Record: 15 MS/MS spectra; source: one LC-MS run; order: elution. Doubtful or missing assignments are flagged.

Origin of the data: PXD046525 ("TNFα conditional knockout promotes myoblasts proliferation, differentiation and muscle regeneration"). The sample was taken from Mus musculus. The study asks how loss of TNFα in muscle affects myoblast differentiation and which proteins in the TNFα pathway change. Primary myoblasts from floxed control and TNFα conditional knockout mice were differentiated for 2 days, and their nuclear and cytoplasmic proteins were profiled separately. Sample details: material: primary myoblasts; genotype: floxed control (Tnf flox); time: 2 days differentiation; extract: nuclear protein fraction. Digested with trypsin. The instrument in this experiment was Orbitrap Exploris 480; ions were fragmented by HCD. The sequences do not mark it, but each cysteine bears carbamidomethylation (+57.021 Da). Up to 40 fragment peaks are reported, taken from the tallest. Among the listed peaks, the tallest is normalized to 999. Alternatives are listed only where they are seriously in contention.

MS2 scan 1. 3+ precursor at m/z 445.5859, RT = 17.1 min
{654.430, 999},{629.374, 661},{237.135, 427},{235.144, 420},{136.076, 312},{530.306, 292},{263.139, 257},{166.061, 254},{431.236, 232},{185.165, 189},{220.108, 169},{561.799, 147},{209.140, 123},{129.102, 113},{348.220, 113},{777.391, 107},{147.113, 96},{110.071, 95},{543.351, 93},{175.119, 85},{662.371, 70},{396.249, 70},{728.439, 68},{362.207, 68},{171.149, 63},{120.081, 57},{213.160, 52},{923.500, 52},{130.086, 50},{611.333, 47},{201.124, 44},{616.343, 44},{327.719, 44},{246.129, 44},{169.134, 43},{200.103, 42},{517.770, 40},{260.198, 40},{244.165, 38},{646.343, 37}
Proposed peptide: IVAQDQHPVSLK
Conf.: 90%
Not ruled out: none in contention
Calculated monoisotopic mass: 1333.7354 Da | Backbone bonds with an ion: 6 of 11
Identified fragments:
147.113 → y1
260.198 → y2
543.351 → y5
923.500 → y8
561.799 → y10²⁺
611.333 → y11²⁺
213.160 → b2
129.102 → y1-H2O
130.086 → y1-NH3
517.770 → y9-NH3²⁺
185.165 → a2
110.071 → imm. H
Probable second peptide in the scan: YVVVGAQR, charge 2, m/z 446.26; its peaks: y1 175.119, b2 263.139, b3 362.207, y4 431.236, y5 530.306, y6 629.374, y7 728.439

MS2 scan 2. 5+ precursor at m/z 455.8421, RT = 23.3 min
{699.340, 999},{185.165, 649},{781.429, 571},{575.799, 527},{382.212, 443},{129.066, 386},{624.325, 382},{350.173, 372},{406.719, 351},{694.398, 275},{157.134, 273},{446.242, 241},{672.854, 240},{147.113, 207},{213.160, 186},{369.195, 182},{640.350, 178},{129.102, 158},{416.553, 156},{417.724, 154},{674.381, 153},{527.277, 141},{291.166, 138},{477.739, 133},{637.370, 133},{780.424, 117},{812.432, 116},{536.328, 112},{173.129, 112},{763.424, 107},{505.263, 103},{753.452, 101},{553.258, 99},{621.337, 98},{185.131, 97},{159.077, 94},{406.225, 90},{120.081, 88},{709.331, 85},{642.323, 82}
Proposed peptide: ALDDKPPPPPPPVGNRPSMHR
Conf.: 90%
Not ruled out: none in contention
Calculated monoisotopic mass: 2274.1692 Da | Backbone bonds with an ion: 8 of 20
Identified fragments:
477.739 → y8²⁺
527.277 → y9²⁺
575.799 → y10²⁺
624.325 → y11²⁺
416.553 → y11³⁺
672.854 → y12²⁺
185.131 → b2
369.195 → b7²⁺
417.724 → b8²⁺
157.134 → a2

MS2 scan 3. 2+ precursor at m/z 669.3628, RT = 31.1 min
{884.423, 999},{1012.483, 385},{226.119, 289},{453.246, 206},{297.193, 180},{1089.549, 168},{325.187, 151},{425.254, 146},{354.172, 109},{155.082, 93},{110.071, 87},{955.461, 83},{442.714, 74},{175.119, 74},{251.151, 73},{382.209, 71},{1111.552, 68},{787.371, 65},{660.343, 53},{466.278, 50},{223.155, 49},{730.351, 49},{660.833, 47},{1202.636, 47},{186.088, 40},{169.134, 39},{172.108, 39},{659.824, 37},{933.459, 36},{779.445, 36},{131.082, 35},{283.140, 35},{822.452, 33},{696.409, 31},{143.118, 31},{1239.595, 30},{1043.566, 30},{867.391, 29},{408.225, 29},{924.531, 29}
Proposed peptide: ANVELDHATLVR
Conf.: 90%
Not ruled out: none in contention
Calculated monoisotopic mass: 1336.7099 Da | Backbone bonds with an ion: 4 of 11
Identified fragments:
175.119 → y1
696.409 → y6
924.531 → y8
186.088 → b2
933.459 → b9-H2O
110.071 → imm. H

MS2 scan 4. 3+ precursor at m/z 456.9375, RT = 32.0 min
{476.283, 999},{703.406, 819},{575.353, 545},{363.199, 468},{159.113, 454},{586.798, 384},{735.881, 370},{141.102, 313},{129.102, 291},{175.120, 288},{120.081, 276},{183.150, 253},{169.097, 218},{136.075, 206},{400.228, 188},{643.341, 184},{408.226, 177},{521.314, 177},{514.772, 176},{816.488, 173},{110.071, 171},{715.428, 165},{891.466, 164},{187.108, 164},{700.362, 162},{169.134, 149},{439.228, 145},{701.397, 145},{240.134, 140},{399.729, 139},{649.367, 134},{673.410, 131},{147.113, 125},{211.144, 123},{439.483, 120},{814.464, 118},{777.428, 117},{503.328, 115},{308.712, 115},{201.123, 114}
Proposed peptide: QKPALQQVLSTR
Conf.: 90%
Not ruled out: none in contention
Calculated monoisotopic mass: 1367.7885 Da | Backbone bonds with an ion: 5 of 11
Identified fragments:
175.120 → y1
363.199 → y3
476.283 → y4
575.353 → y5
703.406 → y6
240.134 → b2-NH3
120.081 → b2-H2O²⁺
169.097 → b3-NH3²⁺
408.226 → b4-NH3
521.314 → b5-NH3
649.367 → b6-NH3
777.428 → b7-NH3
201.123 → internal-LS

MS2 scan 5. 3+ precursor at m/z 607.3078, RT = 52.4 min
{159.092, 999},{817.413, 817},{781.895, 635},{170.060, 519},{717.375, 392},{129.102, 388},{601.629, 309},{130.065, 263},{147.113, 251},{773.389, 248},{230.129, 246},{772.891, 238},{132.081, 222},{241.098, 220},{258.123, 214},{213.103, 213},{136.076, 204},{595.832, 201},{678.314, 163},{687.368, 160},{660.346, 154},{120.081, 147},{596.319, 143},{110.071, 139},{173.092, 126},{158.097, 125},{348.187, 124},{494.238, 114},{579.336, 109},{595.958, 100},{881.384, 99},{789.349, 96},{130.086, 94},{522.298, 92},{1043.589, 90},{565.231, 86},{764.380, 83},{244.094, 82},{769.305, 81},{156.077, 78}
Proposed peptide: WAENEFSLRPIESNK
Conf.: 99%
Not ruled out: none in contention
Calculated monoisotopic mass: 1818.8901 Da | Backbone bonds with an ion: 9 of 14
Identified fragments:
147.113 → y1
348.187 → y3
687.368 → y6
1043.589 → y9
522.298 → y9²⁺
595.832 → y10²⁺
660.346 → y11²⁺
717.375 → y12²⁺
781.895 → y13²⁺
817.413 → y14²⁺
258.123 → b2
129.102 → y1-H2O
130.086 → y1-NH3
772.891 → y13-H2O²⁺
773.389 → y13-NH3²⁺
230.129 → a2
601.629 → precursor-NH3³⁺
244.094 → internal-EN
120.081 → imm. F
159.092 → imm. W

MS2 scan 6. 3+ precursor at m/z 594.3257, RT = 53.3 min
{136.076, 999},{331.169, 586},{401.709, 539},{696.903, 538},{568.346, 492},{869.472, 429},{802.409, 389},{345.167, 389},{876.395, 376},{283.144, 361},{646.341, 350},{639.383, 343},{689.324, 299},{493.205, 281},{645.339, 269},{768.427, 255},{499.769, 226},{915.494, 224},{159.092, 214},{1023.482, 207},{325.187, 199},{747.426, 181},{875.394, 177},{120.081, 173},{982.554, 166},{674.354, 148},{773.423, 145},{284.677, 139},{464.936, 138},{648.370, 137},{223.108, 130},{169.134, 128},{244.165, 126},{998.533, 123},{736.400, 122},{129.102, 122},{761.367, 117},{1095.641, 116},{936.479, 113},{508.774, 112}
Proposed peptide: WTTPGGLVIDRPQVGGK
Conf.: 60%
Not ruled out: something unlisted (40%)
Identified fragments:
648.370 → y13²⁺
696.903 → y14²⁺
464.936 → y14³⁺
747.426 → y15²⁺
129.102 → y1-H2O
159.092 → imm. W

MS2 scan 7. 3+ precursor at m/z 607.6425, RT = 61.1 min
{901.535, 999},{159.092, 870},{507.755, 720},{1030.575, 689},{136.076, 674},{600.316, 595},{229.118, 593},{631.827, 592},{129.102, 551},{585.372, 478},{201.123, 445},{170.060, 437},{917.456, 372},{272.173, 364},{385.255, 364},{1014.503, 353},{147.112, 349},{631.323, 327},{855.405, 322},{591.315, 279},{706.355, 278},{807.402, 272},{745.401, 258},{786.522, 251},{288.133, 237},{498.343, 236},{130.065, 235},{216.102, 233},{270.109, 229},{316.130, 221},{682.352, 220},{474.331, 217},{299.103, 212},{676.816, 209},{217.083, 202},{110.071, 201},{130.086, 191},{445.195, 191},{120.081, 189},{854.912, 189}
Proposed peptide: KIWDYTPGDCSILPR
Conf.: 90%
Not ruled out: none in contention
Calculated monoisotopic mass: 1819.8927 Da | Backbone bonds with an ion: 8 of 14
Identified fragments:
272.173 → y2
385.255 → y3
498.343 → y4
585.372 → y5
745.401 → y6
917.456 → y8
1014.503 → y9
507.755 → y9²⁺
706.355 → b5
807.402 → b6
270.109 → internal-PGD
136.076 → imm. Y
159.092 → imm. W

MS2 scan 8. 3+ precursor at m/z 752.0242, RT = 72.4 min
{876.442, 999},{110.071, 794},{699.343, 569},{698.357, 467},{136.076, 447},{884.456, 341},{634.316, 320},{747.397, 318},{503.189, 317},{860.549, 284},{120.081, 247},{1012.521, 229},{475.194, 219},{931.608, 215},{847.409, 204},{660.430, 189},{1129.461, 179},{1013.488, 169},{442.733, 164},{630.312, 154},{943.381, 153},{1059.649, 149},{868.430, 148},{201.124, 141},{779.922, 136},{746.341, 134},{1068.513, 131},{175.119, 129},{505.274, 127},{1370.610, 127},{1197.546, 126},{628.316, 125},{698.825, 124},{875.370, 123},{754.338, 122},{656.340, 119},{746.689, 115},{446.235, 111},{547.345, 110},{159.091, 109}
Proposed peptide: DSYHPLDDWIQHIETTQR
Conf.: 99%
Not ruled out: none in contention
Calculated monoisotopic mass: 2253.0451 Da | Backbone bonds with an ion: 10 of 17
Identified fragments:
175.119 → y1
505.274 → y4
634.316 → y5
747.397 → y6
884.456 → y7
442.733 → y7²⁺
1012.521 → y8
656.340 → y10²⁺
876.442 → y14²⁺
630.312 → y15³⁺
503.189 → b4
943.381 → b8
1129.461 → b9
1370.610 → b11
754.338 → b12²⁺
475.194 → a4
746.341 → precursor-NH3³⁺
110.071 → imm. H
136.076 → imm. Y
159.091 → imm. W

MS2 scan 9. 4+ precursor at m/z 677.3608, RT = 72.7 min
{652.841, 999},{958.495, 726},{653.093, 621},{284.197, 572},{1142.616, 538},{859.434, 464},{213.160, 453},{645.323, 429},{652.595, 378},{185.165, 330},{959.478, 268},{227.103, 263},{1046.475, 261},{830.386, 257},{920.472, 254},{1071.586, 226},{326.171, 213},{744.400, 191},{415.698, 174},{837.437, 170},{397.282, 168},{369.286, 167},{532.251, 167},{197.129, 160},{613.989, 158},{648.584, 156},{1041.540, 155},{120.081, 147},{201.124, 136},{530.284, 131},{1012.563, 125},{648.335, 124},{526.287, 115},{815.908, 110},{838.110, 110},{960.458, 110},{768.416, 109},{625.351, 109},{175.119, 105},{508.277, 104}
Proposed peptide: VPEVTVLEPLKDVQLSEGQDAHFR
Conf.: 90%
Not ruled out: none in contention
Calculated monoisotopic mass: 2705.4024 Da | Backbone bonds with an ion: 10 of 23
Identified fragments:
175.119 → y1
530.284 → y4
830.386 → y7
415.698 → y7²⁺
1046.475 → y9
920.472 → y16²⁺
613.989 → y16³⁺
1041.540 → y18²⁺
837.437 → y22³⁺
652.595 → y23⁴⁺
197.129 → b2
326.171 → b3
526.287 → b5
625.351 → b6
508.277 → b5-H2O
120.081 → imm. F
652.841 → y23⁴⁺+i
653.093 → y23⁴⁺+2i
Probable second peptide in the scan: LVAIVDVIDQNR, charge 2, m/z 677.89; its peaks: b2 213.160, b3 284.197, b4 397.282, y4 532.251, y6 744.400, y8 958.495, y9 1071.586, y10 1142.616

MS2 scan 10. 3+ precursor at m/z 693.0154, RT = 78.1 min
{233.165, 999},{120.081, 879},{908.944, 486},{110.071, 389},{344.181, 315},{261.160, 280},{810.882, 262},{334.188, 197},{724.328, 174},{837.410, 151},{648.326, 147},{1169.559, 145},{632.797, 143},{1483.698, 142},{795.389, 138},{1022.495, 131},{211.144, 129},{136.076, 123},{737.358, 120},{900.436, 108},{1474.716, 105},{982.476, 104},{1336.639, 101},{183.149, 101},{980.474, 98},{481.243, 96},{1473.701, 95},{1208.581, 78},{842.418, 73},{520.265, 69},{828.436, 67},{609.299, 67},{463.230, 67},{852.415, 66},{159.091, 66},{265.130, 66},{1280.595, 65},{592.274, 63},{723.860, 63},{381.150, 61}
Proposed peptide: IMQLLDVPPGEESGGYMIK
Conf.: 60%
Not ruled out: something unlisted (40%)
Identified fragments:
632.797 → y12²⁺
982.476 → y18²⁺
737.358 → y7-H2O
136.076 → imm. Y

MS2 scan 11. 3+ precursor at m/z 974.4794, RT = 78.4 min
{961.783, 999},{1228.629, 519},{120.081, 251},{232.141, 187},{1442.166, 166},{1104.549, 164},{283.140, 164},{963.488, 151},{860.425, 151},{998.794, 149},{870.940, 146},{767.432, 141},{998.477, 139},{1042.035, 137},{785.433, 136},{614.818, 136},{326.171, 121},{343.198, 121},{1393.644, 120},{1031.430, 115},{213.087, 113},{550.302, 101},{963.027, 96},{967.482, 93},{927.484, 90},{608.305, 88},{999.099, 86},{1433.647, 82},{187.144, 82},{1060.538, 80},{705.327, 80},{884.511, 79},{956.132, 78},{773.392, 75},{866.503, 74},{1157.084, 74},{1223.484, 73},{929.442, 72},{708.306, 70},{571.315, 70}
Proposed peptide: NQGETPTSDTPGTFFLPASLSANNTPTR
Conf.: 60%
Not ruled out: something unlisted (40%)
Identified fragments:
773.392 → y7
860.425 → y8
1060.538 → y10
1228.629 → y12
614.818 → y12²⁺
1031.430 → b10
120.081 → imm. F
Probable second peptide in the scan: TLQVETLVQPPESCTESAAIGDTLHIHYTGSLVDGR, charge 4, m/z 974.49; its peaks: y2 232.141, b3 343.198, b8 884.511, y9 967.482, y10 1104.549

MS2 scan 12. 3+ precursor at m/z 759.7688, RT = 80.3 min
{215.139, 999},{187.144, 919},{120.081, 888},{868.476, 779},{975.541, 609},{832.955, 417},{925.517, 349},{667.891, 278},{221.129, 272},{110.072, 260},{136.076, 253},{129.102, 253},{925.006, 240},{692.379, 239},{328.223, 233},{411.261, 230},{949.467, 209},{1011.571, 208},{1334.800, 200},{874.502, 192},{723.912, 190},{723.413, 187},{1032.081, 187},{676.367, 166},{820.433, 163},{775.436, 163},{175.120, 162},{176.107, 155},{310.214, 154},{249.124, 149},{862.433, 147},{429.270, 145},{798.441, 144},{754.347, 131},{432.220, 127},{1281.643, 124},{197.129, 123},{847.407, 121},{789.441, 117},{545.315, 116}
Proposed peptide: TLITLASDQPLLHVVSQSNLK
Conf.: 99%
Not ruled out: none in contention
Calculated monoisotopic mass: 2276.2740 Da | Backbone bonds with an ion: 11 of 20
Identified fragments:
676.367 → y6
775.436 → y7
874.502 → y8
1011.571 → y9
1334.800 → y12
667.891 → y12²⁺
789.441 → y14²⁺
832.955 → y15²⁺
868.476 → y16²⁺
925.006 → y17²⁺
975.541 → y18²⁺
1032.081 → y19²⁺
215.139 → b2
328.223 → b3
429.270 → b4
129.102 → y1-H2O
723.413 → y13-NH3²⁺
197.129 → b2-H2O
310.214 → b3-H2O
411.261 → b4-H2O
925.517 → b9-H2O
187.144 → a2
110.072 → imm. H
723.912 → y13-NH3²⁺+i

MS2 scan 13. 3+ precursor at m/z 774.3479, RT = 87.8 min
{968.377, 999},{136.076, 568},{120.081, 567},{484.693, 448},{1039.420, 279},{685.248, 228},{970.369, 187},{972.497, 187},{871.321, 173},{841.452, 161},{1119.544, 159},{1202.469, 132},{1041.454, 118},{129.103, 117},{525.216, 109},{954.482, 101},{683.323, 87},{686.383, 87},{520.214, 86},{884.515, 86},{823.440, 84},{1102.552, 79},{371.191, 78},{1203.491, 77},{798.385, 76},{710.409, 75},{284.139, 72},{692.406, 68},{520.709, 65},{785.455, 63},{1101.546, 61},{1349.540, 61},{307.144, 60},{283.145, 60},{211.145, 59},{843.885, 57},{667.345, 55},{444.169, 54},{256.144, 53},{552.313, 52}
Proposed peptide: EEKPLLMMFYAPWCSMCK
Conf.: 99%
Not ruled out: none in contention
Calculated monoisotopic mass: 2320.0223 Da | Backbone bonds with an ion: 10 of 17
Identified fragments:
307.144 → y2
525.216 → y4
685.248 → y5
871.321 → y6
968.377 → y7
484.693 → y7²⁺
1039.420 → y8
520.214 → y8²⁺
1202.469 → y9
1349.540 → y10
710.409 → b6
841.452 → b7
972.497 → b8
1119.544 → b9
129.103 → y1-H2O
692.406 → b6-H2O
823.440 → b7-H2O
954.482 → b8-H2O
1101.546 → b9-H2O
211.145 → internal-PL
256.144 → internal-PW-CO
284.139 → internal-PW
444.169 → internal-PWC
120.081 → imm. F
136.076 → imm. Y
1102.552 → b9-H2O+i

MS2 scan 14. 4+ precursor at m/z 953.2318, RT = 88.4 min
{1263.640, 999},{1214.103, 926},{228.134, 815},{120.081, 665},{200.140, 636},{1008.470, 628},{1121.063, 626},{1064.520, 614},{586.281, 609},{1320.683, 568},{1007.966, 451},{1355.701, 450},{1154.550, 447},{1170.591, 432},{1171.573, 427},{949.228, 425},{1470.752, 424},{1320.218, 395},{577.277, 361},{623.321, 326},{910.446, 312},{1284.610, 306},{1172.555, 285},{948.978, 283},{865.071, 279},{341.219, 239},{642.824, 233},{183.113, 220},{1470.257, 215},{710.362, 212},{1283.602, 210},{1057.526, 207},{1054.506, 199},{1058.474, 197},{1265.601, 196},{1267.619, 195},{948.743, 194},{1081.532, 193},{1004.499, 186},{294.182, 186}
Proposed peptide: QVINNACATQAIVSVLLNCTHQDVHLGETLSEFK
Conf.: 90%
Not ruled out: none in contention
Calculated monoisotopic mass: 3808.8876 Da | Backbone bonds with an ion: 13 of 33
Identified fragments:
294.182 → y2
910.446 → y8
1007.966 → y17²⁺
1064.520 → y18²⁺
1121.063 → y19²⁺
1170.591 → y20²⁺
1214.103 → y21²⁺
1263.640 → y22²⁺
1355.701 → y24²⁺
1470.257 → y26²⁺
1057.526 → y28³⁺
228.134 → b2
341.219 → b3
1470.752 → b14
623.321 → b6-NH3
1267.619 → b12-NH3
200.140 → a2
948.743 → precursor-H2O⁴⁺
948.978 → precursor-NH3⁴⁺
120.081 → imm. F
949.228 → precursor-NH3⁴⁺+i
1008.470 → y17²⁺+i

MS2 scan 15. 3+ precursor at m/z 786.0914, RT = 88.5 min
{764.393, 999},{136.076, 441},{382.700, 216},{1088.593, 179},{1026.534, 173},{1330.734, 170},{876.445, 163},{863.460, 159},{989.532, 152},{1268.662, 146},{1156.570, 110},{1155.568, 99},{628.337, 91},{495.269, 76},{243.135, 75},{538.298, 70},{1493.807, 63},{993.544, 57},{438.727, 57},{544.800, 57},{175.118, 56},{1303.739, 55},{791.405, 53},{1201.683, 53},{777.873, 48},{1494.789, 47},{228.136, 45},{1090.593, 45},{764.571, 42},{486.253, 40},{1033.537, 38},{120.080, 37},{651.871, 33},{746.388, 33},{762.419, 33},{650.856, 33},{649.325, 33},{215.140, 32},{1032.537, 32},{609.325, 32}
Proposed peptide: KDELYLNLVLEYVPETVYR
Conf.: 99%
Not ruled out: none in contention
Calculated monoisotopic mass: 2355.2362 Da | Backbone bonds with an ion: 11 of 18
Identified fragments:
175.118 → y1
538.298 → y4
764.393 → y6
382.700 → y6²⁺
863.460 → y7
1026.534 → y8
1155.568 → y9
1268.662 → y10
486.253 → b4
649.325 → b5
876.445 → b7
438.727 → b7²⁺
989.532 → b8
495.269 → b8²⁺
1088.593 → b9
544.800 → b9²⁺
1201.683 → b10
1330.734 → b11
1493.807 → b12
746.388 → y6-H2O
215.140 → internal-EL-CO
228.136 → internal-LN
243.135 → internal-EL
136.076 → imm. Y
1156.570 → y9+i